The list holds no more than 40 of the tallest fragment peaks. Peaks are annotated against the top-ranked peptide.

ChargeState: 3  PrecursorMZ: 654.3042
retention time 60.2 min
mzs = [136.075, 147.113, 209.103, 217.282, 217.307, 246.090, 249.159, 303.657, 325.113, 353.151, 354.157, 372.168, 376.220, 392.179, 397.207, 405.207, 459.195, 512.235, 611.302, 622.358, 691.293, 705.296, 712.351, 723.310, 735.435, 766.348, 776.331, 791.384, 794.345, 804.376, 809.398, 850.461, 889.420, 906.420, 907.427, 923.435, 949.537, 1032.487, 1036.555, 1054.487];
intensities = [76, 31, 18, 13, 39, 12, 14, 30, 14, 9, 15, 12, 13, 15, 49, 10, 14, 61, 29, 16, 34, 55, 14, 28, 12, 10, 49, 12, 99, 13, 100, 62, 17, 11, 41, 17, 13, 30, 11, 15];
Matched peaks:
m/z 147.113: y1 +K
m/z 397.207: y3 +SY
m/z 512.235: y4 +N[+0.9840]
m/z 611.302: y5 +V
m/z 712.351: y6 +T
m/z 809.398: y7 +P
m/z 405.207: y7^2
m/z 1054.487: y9 +MN
m/z 209.103: b2 +HA
m/z 372.168: b3 +Y
m/z 459.195: b4 +S
m/z 723.310: b6 +YT
m/z 794.345: b7 +A
m/z 907.427: b8 +I
m/z 791.384: y7-H2O
m/z 906.420: y8-NH3
m/z 354.157: b3-H2O
m/z 705.296: b6-H2O
m/z 353.151: b6-H2O^2
m/z 776.331: b7-H2O
m/z 889.420: b8-H2O
m/z 766.348: a7
m/z 246.090: int. MN
m/z 136.075: immonium Y
Best candidate: HAYSYTAIMNPTVN[+0.9840]SYK - 0.99
Mods: deamidation on N14; Elemental formula: C88H129N21O28S; Precursor mass error: -6.6 ppm; Explained intensity: 70%; Cleavages seen: 12 of 16; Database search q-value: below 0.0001; Observed mass: 1959.891 Da

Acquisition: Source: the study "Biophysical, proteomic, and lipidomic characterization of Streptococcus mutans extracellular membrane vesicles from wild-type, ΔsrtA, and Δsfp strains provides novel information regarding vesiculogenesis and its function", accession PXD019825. The sample comes from Streptococcus mutans serotype C. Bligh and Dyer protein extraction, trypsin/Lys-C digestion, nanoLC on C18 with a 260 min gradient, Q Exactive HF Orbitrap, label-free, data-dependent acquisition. Conditions of this sample: material: cytoplasmic membrane; medium: Terleckyj defined medium; genotype: wild type. Enzymatic digestion was performed using trypsin. What were the spectra measured on? Q Exactive HF.